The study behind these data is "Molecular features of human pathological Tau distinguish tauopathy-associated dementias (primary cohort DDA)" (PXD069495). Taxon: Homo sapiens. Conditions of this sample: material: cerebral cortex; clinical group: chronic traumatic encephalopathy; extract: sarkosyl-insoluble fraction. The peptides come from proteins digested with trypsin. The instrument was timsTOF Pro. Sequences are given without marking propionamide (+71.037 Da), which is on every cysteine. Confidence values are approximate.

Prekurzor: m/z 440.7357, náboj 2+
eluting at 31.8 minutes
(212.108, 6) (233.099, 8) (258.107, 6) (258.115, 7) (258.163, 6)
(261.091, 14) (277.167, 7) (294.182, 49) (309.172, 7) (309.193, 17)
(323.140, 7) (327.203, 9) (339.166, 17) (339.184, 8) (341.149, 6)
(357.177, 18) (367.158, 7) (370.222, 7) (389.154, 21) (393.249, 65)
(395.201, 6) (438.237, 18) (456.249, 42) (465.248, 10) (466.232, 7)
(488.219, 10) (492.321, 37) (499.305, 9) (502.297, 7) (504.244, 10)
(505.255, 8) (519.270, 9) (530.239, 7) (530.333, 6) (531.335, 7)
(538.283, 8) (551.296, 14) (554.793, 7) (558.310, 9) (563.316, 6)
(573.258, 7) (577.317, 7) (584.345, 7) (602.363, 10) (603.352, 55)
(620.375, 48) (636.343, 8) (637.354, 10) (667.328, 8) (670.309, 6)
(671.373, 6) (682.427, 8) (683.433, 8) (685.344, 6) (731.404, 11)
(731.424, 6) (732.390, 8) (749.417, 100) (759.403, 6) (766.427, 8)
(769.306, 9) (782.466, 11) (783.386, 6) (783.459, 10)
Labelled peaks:
| m/z | ion |
|---|---|
| 294.182 | y2 |
| 393.249 | y3 |
| 492.321 | y4 |
| 620.375 | y5 |
| 749.417 | y6 |
| 261.091 | b2 |
| 389.154 | b3 |
| 488.219 | b4 |
| 603.352 | y5-17 |
| 731.404 | y6-18 |
| 732.390 | y6-17 |
| 233.099 | a2 |
| 258.107 | EQ internal |
| 327.203 | QVV internal |
| 339.166 | EQV-18 internal |
| 357.177 | EQV internal |
| 456.249 | EQVV internal |
Hits:
  MEQVVFK, probability 98%
Modified residues: none
Molecular formula: C40H65N9O11S
Precursor mass error: +5.0 ppm
Explained intensity: 58%
Bonds covered: 5 of 6
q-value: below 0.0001
Source protein: Actin-related protein 3B (ACTR3B, Q9P1U1)
Position in protein: 93-99
Species: Homo sapiens
Order not fixed by the main ion series: F6-K7